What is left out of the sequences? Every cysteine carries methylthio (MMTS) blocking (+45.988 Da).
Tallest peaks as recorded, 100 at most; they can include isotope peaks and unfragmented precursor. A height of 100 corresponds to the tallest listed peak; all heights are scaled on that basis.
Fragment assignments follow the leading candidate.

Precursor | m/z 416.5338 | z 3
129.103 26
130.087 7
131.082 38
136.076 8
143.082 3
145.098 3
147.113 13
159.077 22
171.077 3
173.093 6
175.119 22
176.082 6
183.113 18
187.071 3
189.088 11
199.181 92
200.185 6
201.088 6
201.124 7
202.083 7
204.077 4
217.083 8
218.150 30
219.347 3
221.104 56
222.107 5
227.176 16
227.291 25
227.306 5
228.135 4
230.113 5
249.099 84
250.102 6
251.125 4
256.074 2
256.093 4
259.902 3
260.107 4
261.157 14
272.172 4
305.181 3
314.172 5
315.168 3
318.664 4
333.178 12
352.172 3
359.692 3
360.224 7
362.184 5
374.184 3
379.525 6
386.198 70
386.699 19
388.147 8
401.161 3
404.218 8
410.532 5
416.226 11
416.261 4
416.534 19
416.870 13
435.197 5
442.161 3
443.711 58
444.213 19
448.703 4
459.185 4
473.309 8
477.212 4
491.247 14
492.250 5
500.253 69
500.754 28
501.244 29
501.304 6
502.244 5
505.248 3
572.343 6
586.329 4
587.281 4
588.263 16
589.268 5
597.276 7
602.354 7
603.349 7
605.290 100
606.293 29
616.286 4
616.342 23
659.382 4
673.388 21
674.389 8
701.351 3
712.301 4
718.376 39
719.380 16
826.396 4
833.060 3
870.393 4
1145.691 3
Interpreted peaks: none
Call: unknown

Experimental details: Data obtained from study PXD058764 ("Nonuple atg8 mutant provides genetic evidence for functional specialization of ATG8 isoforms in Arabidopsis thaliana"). The sample analysed here came from Arabidopsis thaliana. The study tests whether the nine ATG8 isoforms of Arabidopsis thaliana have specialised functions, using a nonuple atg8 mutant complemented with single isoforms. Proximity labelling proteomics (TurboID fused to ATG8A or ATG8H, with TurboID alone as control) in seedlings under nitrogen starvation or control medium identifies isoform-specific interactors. The sample: strain: Col-0; material: seedlings, 7-day-old; extract: streptavidin pull-down of biotinylated proteins, on-bead trypsin digest. Digestion was done with trypsin. Note that the data were acquired on Orbitrap Exploris 480 with HCD fragmentation.